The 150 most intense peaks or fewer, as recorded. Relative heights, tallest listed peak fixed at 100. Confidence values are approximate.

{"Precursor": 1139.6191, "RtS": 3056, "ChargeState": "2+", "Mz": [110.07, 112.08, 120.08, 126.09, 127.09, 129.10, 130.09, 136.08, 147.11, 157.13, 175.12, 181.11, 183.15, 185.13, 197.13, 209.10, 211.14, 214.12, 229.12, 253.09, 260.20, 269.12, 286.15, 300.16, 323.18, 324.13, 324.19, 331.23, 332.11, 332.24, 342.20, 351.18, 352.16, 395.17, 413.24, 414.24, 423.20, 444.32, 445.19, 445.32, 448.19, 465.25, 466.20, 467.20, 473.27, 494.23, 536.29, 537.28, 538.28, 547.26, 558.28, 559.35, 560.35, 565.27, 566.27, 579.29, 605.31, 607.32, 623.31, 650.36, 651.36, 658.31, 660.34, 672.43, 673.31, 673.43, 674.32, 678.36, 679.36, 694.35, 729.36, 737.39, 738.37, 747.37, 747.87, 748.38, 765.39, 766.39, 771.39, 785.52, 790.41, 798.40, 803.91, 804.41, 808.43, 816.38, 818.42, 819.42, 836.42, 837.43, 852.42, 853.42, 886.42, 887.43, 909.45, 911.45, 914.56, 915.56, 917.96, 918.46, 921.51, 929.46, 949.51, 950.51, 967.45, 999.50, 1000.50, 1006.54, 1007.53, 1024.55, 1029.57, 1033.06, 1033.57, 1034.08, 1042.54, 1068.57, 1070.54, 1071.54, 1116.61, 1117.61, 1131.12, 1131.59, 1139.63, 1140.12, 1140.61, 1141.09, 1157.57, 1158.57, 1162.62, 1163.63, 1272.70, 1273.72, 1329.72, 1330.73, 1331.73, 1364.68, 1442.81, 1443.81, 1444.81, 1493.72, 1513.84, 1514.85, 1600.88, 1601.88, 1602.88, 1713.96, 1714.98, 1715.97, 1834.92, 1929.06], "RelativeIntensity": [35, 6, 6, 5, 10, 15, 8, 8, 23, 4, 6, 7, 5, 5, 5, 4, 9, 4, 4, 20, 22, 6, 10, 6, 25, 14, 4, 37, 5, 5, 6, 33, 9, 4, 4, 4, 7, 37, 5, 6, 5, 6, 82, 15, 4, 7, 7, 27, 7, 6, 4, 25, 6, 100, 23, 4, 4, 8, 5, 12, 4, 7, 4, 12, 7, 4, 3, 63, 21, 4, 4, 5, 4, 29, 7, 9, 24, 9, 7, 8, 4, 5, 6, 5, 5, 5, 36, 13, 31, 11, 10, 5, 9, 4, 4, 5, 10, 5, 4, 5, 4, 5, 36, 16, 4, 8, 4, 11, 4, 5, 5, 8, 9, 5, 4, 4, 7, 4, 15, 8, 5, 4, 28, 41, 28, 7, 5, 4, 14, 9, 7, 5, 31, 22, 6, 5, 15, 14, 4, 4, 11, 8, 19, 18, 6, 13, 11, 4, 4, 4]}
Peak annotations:
147.11: y1+
260.20: y2+
331.23: y3+
444.32: y4+
559.35: y5+
672.43: y6+
785.52: y7+
914.56: y8+
1029.57: y9+
1116.61: y10+
1272.70: y11+
1329.72: y12+
1442.81: y13+
1513.84: y14+
1600.88: y15+
1713.96: y16+
1033.06: y19++
1068.57: y20++
214.12: b3+
351.18: b4+
466.20: b5+
565.27: b6+
678.36: b7+
765.39: b8+
836.42: b9+
949.51: b10+
1006.54: b11+
1162.62: b12+
1364.68: b14+
1493.72: b15+
747.37: b15++
803.91: b16++
1834.92: b18+
917.96: b18++
129.10: y1-H2O+
130.09: y1-NH3+
1024.55: y19-NH3++
448.19: b5-H2O+
547.26: b6-H2O+
660.34: b7-H2O+
818.42: b9-H2O+
909.45: b18-NH3++
323.18: a4+
537.28: a6+
650.36: a7+
737.39: a8+
808.43: a9+
921.51: a10+
157.13: int. AL-CO
181.11: int. AH-CO
185.13: int. AL
209.10: int. AH
229.12: int. LD
253.09: int. HD
300.16: int. DIA
324.13: int. AHD
332.11: int. SDE
342.20: int. LLD
352.16: int. HDV
395.17: int. AAHD
413.24: int. LDIA
423.20: int. AHDV
445.19: int. SDEL
465.25: int. HDVL
110.07: imm. H
324.19: a4+ 13C
332.24: y3+ 13C
445.32: y4+ 13C
467.20: b5+ 13C
538.28: a6+ 13C
560.35: y5+ 13C
566.27: b6+ 13C
673.43: y6+ 13C
679.36: b7+ 13C
766.39: b8+ 13C
804.41: b16++ 13C
819.42: b9-H2O+ 13C
837.43: b9+ 13C
915.56: y8+ 13C
918.46: b18++ 13C
950.51: b10+ 13C
1033.57: y19++ 13C
1163.63: b12+ 13C
1330.73: y12+ 13C
1331.73: y12+ 13C2
1443.81: y13+ 13C
1444.81: y13+ 13C2
1514.85: y14+ 13C
1601.88: y15+ 13C
1602.88: y15+ 13C2
Candidate: AAAHDVLSALGK(fo)SDELLDIALK
Posterior probability: 90%
PTMs: formylation on K12
Formula: C100H168N26O34
Calculated mass: 2277.2216 Da
Error: +0.9 ppm
Share of listed intensity explained: 76%
Bond coverage: 20 of 21
Observed mass: 2277.224 Da
Residues the ladder does not order: none

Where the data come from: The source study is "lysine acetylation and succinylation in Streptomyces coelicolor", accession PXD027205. Sample species: Streptomyces coelicolor. Experimental condition: strain: M145; material: mycelium cells; medium: TSB with 50 mM glucose; time: log phase, 2 days. Enzymatic digestion was performed using trypsin. The peptide ions were fragmented by HCD; the mass spectrometer was Q Exactive HF-X.